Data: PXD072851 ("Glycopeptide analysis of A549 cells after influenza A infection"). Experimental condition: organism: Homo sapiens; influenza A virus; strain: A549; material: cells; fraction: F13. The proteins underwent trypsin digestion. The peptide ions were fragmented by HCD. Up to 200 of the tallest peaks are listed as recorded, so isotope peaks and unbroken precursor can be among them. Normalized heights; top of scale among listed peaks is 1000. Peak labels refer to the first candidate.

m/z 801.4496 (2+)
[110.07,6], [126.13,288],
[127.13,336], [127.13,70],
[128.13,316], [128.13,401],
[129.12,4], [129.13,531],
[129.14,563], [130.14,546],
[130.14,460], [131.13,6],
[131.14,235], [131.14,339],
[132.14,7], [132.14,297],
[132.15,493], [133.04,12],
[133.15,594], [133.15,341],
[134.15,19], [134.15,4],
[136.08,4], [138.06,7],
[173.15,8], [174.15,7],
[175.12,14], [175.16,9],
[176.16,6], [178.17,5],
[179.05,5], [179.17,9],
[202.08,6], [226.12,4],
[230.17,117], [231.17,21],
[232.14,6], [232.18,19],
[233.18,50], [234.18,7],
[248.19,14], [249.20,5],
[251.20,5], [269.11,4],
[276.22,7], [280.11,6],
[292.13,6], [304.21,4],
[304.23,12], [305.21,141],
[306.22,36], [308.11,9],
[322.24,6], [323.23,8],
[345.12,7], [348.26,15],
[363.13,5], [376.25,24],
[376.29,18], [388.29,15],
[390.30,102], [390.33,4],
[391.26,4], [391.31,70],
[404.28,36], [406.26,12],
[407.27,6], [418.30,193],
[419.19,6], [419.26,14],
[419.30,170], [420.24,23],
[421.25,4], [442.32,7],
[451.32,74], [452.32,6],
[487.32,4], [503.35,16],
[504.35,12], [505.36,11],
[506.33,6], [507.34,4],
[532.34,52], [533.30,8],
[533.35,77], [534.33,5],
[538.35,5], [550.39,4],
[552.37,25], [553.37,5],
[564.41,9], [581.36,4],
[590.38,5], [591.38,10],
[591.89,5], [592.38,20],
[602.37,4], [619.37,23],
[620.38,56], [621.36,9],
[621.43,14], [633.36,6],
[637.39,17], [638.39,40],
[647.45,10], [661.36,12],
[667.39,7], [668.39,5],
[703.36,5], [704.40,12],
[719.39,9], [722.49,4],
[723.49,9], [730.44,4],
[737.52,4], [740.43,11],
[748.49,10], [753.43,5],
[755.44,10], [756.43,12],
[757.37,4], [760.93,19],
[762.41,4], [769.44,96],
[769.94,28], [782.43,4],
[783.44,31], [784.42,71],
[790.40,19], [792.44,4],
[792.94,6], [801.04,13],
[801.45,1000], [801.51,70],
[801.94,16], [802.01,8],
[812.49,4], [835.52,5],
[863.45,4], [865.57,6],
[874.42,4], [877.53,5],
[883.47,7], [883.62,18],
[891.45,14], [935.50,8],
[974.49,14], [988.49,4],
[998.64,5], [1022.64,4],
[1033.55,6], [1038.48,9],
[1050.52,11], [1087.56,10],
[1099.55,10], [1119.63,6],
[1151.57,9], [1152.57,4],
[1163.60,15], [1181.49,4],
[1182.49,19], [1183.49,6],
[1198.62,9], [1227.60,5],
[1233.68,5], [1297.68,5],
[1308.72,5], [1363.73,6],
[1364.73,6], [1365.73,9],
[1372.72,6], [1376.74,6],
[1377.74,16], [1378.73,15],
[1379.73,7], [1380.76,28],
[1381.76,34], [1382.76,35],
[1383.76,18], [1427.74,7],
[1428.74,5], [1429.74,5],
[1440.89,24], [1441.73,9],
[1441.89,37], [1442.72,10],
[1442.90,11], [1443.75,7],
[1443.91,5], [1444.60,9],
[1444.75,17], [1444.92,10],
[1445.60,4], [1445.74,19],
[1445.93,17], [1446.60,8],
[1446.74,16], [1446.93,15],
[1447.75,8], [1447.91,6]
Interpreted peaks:
126.13 → reporter ion
127.13 → reporter ion
127.13 → reporter ion
128.13 → reporter ion
128.13 → reporter ion
129.13 → reporter ion
129.14 → reporter ion
130.14 → reporter ion
130.14 → reporter ion
131.13 → reporter ion
131.14 → reporter ion
131.14 → reporter ion
132.14 → reporter ion
132.14 → reporter ion
132.15 → reporter ion
133.15 → reporter ion
133.15 → reporter ion
134.15 → reporter ion
134.15 → reporter ion
305.21 → cleaved tag
306.22 → cleaved tag isotope
391.26 → a(1)
419.26 → b(1)
451.32 → y(1)
452.32 → y(1) isotope
533.30 → b(2)
564.41 → y(2)
633.36 → a(3)
647.45 → y(3)-CH4SO
661.36 → b(3)
748.49 → y(4)-CH4SO
762.41 → a(4)
769.44 → p-CH4SO++
769.94 → p-CH4SO++ isotope
790.40 → b(4)
792.44 → p-H2O++
792.94 → p-NH3++
801.45 → p++
801.94 → p++ isotope
812.49 → y(4)
874.42 → b(5)-NH3
877.53 → y(5)-CH4SO
891.45 → b(5)
974.49 → b(6)-CH4SO
1038.48 → b(6)
1119.63 → y(7)-CH4SO
1151.57 → b(7)
1152.57 → b(7) isotope
Plausible peptides: {"(tmtpro)-NNQETM(ox)IK(tmtpro)": 0.90}
PTMs: a TMTpro tag on the N-terminus, oxidation on M6 and a TMTpro tag on K8 | Elemental formula: C55[13C]14H118N14[15N]4O22S | Mass error: +6.7 ppm | Explained intensity: 75% | Source protein: Telomere-associated protein RIF1 (RIF1, Q5UIP0) | Taxon: Homo sapiens